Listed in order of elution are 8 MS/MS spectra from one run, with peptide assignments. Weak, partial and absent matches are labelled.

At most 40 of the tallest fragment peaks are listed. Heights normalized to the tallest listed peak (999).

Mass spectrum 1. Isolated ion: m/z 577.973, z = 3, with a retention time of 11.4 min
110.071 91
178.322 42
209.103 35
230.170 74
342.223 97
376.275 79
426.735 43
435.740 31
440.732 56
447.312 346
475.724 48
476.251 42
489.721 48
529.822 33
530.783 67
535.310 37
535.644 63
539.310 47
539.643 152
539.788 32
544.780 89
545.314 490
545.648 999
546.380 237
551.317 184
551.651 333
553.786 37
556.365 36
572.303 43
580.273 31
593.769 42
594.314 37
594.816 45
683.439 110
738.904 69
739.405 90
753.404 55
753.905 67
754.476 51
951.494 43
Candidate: [+229.1629]-GRSSS[+79.9663]GHAHVAK[+229.1629] - speculative, 35%; else [+229.1629]-GRS[+79.9663]SSGHAHVAK[+229.1629] - speculative, 30%; else [+229.1629]-GRSS[+79.9663]SGHAHVAK[+229.1629] - speculative, 25%
Too few site-determining ions to place the modification firmly.
Marked peaks (top candidate):
110.071 91 Imm-H
178.322 42 n/a
209.103 35 int HA
230.170 74 intact tag
342.223 97 y4(2+)
376.275 79 y1
426.735 43 n/a
435.740 31 n/a
440.732 56 b7-98(2+)
447.312 346 y2
475.724 48 n/a
476.251 42 b8-98(2+)
489.721 48 b7(2+)
529.822 33 n/a
530.783 67 n/a
535.310 37 n/a
535.644 63 n/a
539.310 47 n/a
539.643 152 n/a
539.788 32 n/a
544.780 89 b9-98(2+)
545.314 490 p-98(3+)
545.648 999 n/a
546.380 237 y3
551.317 184 n/a
551.651 333 n/a
553.786 37 n/a
556.365 36 n/a
572.303 43 n/a
580.273 31 n/a
593.769 42 b9(2+)
594.314 37 b10-98(2+)
594.816 45 b10-98(2+) isotope
683.439 110 y4
738.904 69 n/a
739.405 90 n/a
753.404 55 n/a
753.905 67 n/a
754.476 51 y5
951.494 43 b8-98

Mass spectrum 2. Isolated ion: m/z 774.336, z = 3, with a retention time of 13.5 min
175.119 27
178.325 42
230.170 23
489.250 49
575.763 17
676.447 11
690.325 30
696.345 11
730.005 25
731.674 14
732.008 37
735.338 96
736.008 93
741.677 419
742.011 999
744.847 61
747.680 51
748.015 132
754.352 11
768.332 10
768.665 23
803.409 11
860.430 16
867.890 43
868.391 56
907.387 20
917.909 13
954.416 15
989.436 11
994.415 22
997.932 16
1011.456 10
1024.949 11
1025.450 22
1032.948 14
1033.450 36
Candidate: [+229.1629]-SGDGGSLGSGS[+79.9663]RSGDGGSSGSGAR - tentative, 45%; else [+229.1629]-SGDGGSLGS[+79.9663]GSRSGDGGSSGSGAR - tentative, 45%
Too few site-determining ions to place the modification firmly.
Marked peaks (top candidate):
175.119 27 y1
178.325 42 n/a
230.170 23 intact tag
489.250 49 b3
575.763 17 y13(2+)
676.447 11 n/a
690.325 30 b6
696.345 11 n/a
730.005 25 n/a
731.674 14 n/a
732.008 37 n/a
735.338 96 y9
736.008 93 n/a
741.677 419 p-98(3+)
742.011 999 p-98(3+) isotope
744.847 61 b15-98(2+)
747.680 51 n/a
748.015 132 n/a
754.352 11 n/a
768.332 10 p-18(3+)
768.665 23 p-17(3+)
803.409 11 b7
860.430 16 b8
867.890 43 y21-98(2+)
868.391 56 y21-98(2+) isotope
907.387 20 y11
917.909 13 n/a
954.416 15 n/a
989.436 11 b22-98(2+)
994.415 22 y12
997.932 16 n/a
1011.456 10 n/a
1024.949 11 b23-98(2+)
1025.450 22 b23-98(2+) isotope
1032.948 14 n/a
1033.450 36 n/a

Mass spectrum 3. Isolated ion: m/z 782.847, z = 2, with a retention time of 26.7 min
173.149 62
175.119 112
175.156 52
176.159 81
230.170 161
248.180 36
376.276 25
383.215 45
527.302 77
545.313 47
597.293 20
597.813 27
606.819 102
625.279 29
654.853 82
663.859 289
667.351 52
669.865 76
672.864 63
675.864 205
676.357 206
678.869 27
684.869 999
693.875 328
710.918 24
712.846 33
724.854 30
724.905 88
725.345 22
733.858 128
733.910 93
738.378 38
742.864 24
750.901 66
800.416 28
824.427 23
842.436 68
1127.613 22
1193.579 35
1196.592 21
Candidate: [+229.1629]-S[+79.9663]IDS[+79.9663]SFRHAR - tentative, 55%; else [+229.1629]-S[+79.9663]IDSS[+79.9663]FRHAR - speculative, 35%
Too few site-determining ions to place the modification firmly.
Marked peaks (top candidate):
173.149 62 n/a
175.119 112 y1
175.156 52 n/a
176.159 81 n/a
230.170 161 intact tag
248.180 36 n/a
376.276 25 n/a
383.215 45 y3
527.302 77 b3-98
545.313 47 n/a
597.293 20 a3
597.813 27 n/a
606.819 102 n/a
625.279 29 b3
654.853 82 n/a
663.859 289 n/a
667.351 52 n/a
669.865 76 n/a
672.864 63 n/a
675.864 205 n/a
676.357 206 n/a
678.869 27 n/a
684.869 999 n/a
693.875 328 n/a
710.918 24 n/a
712.846 33 n/a
724.854 30 n/a
724.905 88 n/a
725.345 22 n/a
733.858 128 p-98(2+)
733.910 93 n/a
738.378 38 n/a
742.864 24 n/a
750.901 66 n/a
800.416 28 n/a
824.427 23 n/a
842.436 68 y7-98
1127.613 22 n/a
1193.579 35 n/a
1196.592 21 n/a

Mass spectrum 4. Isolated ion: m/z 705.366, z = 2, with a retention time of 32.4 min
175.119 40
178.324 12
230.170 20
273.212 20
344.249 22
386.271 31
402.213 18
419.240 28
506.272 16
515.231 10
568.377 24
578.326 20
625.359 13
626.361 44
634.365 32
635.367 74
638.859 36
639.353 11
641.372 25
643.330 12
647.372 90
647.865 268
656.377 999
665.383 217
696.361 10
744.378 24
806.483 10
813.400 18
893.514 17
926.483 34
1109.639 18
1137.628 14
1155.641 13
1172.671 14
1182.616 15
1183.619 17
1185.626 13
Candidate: [+229.1629]-RLS[+79.9663]THSPFR - firm, 98%
Elemental formula: C56[13C]4H98N18[15N]O18P
Cleavages seen: 6 of 8
Marked peaks:
175.119 40 y1
178.324 12 n/a
230.170 20 intact tag
273.212 20 n/a
344.249 22 n/a
386.271 31 b1
402.213 18 y3-17
419.240 28 y3
506.272 16 y4
515.231 10 n/a
568.377 24 b3-98
578.326 20 n/a
625.359 13 n/a
626.361 44 n/a
634.365 32 n/a
635.367 74 n/a
638.859 36 n/a
639.353 11 n/a
641.372 25 n/a
643.330 12 y5
647.372 90 n/a
647.865 268 n/a
656.377 999 p-98(2+)
665.383 217 n/a
696.361 10 p-18(2+)
744.378 24 y6
806.483 10 b5-98
813.400 18 y7-98
893.514 17 b6-98
926.483 34 y8-98
1109.639 18 n/a
1137.628 14 b8-98
1155.641 13 n/a
1172.671 14 n/a
1182.616 15 n/a
1183.619 17 n/a
1185.626 13 n/a

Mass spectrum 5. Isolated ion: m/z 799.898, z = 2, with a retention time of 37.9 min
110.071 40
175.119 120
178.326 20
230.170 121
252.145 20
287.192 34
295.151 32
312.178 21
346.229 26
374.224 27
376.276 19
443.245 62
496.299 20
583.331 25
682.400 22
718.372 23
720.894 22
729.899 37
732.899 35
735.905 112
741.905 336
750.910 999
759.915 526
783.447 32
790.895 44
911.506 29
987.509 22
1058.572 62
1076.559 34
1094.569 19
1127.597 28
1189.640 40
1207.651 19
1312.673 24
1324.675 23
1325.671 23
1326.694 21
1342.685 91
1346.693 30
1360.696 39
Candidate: [+229.1629]-GSS[+79.9663]FQTVSALHR - firm, 98%
Elemental formula: C63[13C]4H109N19[15N]O23P
Cleavages seen: 10 of 11
Marked peaks:
110.071 40 Imm-H
175.119 120 y1
178.326 20 n/a
230.170 121 intact tag
252.145 20 n/a
287.192 34 b1
295.151 32 y2-17
312.178 21 y2
346.229 26 a2
374.224 27 b2
376.276 19 n/a
443.245 62 b3-98
496.299 20 y4
583.331 25 y5
682.400 22 y6
718.372 23 b5-98
720.894 22 n/a
729.899 37 n/a
732.899 35 n/a
735.905 112 n/a
741.905 336 n/a
750.910 999 p-98(2+)
759.915 526 n/a
783.447 32 y7
790.895 44 p-18(2+)
911.506 29 y8
987.509 22 n/a
1058.572 62 y9
1076.559 34 b9-98
1094.569 19 n/a
1127.597 28 y10-98
1189.640 40 b10-98
1207.651 19 n/a
1312.673 24 n/a
1324.675 23 n/a
1325.671 23 n/a
1326.694 21 b11-98
1342.685 91 n/a
1346.693 30 n/a
1360.696 39 n/a

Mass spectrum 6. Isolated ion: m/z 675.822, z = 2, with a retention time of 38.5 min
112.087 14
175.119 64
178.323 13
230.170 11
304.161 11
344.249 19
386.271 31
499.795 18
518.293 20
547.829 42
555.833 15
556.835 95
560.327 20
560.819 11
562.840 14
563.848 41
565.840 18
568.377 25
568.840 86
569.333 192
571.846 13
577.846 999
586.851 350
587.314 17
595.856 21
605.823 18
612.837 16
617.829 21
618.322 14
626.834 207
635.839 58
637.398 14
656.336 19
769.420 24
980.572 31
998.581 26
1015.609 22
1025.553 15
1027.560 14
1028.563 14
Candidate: [+229.1629]-RLS[+79.9663]S[+79.9663]TLER - good, 85%
Elemental formula: C47[13C]4H94N15[15N]O22P2
Cleavages seen: 4 of 7
Marked peaks:
112.087 14 Imm-R-17
175.119 64 y1
178.323 13 n/a
230.170 11 intact tag
304.161 11 y2
344.249 19 n/a
386.271 31 b1
499.795 18 n/a
518.293 20 y4
547.829 42 n/a
555.833 15 n/a
556.835 95 n/a
560.327 20 n/a
560.819 11 n/a
562.840 14 n/a
563.848 41 n/a
565.840 18 n/a
568.377 25 b3-98
568.840 86 n/a
569.333 192 n/a
571.846 13 n/a
577.846 999 n/a
586.851 350 n/a
587.314 17 y5-98
595.856 21 n/a
605.823 18 n/a
612.837 16 n/a
617.829 21 n/a
618.322 14 n/a
626.834 207 p-98(2+)
635.839 58 n/a
637.398 14 n/a
656.336 19 n/a
769.420 24 n/a
980.572 31 n/a
998.581 26 n/a
1015.609 22 n/a
1025.553 15 n/a
1027.560 14 n/a
1028.563 14 n/a

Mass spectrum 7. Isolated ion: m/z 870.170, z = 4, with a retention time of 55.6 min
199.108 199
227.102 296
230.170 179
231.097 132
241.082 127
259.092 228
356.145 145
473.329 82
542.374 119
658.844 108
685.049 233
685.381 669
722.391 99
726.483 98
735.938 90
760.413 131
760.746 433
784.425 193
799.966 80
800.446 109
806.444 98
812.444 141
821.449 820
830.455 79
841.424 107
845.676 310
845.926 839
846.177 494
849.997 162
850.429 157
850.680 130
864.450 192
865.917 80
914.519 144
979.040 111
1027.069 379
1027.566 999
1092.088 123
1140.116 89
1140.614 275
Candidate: [+229.1629]-TLVVGSAESY[+79.9663]TSRPSDSDVSLEEDREALR - speculative, 30%; else [+229.1629]-TLVVGS[+79.9663]AESYTSRPSDSDVSLEEDREALR - speculative, 15%; else [+229.1629]-T[+79.9663]LVVGSAESYTSRPSDSDVSLEEDREALR - speculative, 10%
Too few site-determining ions to place the modification firmly.
Marked peaks (top candidate):
199.108 199 n/a
227.102 296 n/a
230.170 179 intact tag
231.097 132 n/a
241.082 127 n/a
259.092 228 n/a
356.145 145 n/a
473.329 82 n/a
542.374 119 n/a
658.844 108 y11(2+)
685.049 233 n/a
685.381 669 n/a
722.391 99 n/a
726.483 98 n/a
735.938 90 n/a
760.413 131 n/a
760.746 433 n/a
784.425 193 n/a
799.966 80 n/a
800.446 109 n/a
806.444 98 n/a
812.444 141 n/a
821.449 820 n/a
830.455 79 n/a
841.424 107 n/a
845.676 310 p-98(4+)
845.926 839 p-98(4+) isotope
846.177 494 p-98(4+) 2nd isotope
849.997 162 n/a
850.429 157 n/a
850.680 130 n/a
864.450 192 n/a
865.917 80 p-17(4+)
914.519 144 n/a
979.040 111 n/a
1027.069 379 n/a
1027.566 999 n/a
1092.088 123 n/a
1140.116 89 n/a
1140.614 275 n/a

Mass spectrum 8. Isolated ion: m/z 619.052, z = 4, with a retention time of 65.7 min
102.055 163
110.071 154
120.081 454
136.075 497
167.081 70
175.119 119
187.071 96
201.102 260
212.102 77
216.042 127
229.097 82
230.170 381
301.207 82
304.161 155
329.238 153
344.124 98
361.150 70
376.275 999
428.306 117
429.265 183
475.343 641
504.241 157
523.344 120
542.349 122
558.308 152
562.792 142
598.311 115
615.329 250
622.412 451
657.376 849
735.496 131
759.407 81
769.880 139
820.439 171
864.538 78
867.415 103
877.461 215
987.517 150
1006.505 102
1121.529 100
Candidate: [+229.1629]-VVNDYGEDSS[+79.9663]YAELFVK[+229.1629] - tentative, 45%; else [+229.1629]-VVNDYGEDS[+79.9663]SYAELFVK[+229.1629] - speculative, 35%; else [+229.1629]-VVNDYGEDSSY[+79.9663]AELFVK[+229.1629] - speculative, 15%
Too few site-determining ions to place the modification firmly.
Marked peaks (top candidate):
102.055 163 Imm-E
110.071 154 n/a
120.081 454 Imm-F
136.075 497 Imm-Y
167.081 70 n/a
175.119 119 n/a
187.071 96 int GE
201.102 260 n/a
212.102 77 n/a
216.042 127 n/a
229.097 82 n/a
230.170 381 intact tag
301.207 82 n/a
304.161 155 n/a
329.238 153 b1
344.124 98 n/a
361.150 70 n/a
376.275 999 y1
428.306 117 b2
429.265 183 n/a
475.343 641 y2
504.241 157 n/a
523.344 120 n/a
542.349 122 b3
558.308 152 n/a
562.792 142 n/a
598.311 115 n/a
615.329 250 n/a
622.412 451 y3
657.376 849 b4
735.496 131 y4
759.407 81 n/a
769.880 139 n/a
820.439 171 b5
864.538 78 y5
867.415 103 n/a
877.461 215 b6
987.517 150 n/a
1006.505 102 b7
1121.529 100 b8

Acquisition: The sample was sourced from Mus musculus. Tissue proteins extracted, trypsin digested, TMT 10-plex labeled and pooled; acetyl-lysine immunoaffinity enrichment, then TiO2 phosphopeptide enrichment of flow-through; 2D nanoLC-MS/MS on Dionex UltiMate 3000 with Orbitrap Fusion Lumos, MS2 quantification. Conditions of this sample: strain: C57BL/6J; material: quadriceps muscle; extract: TiO2 phosphopeptide enrichment (acetyl-lysine flow-through); sex: female; mixed groups: young, aged, aged + Corylin, pooled reference. Proteolysis was carried out with trypsin. Which instrument? Orbitrap Fusion Lumos.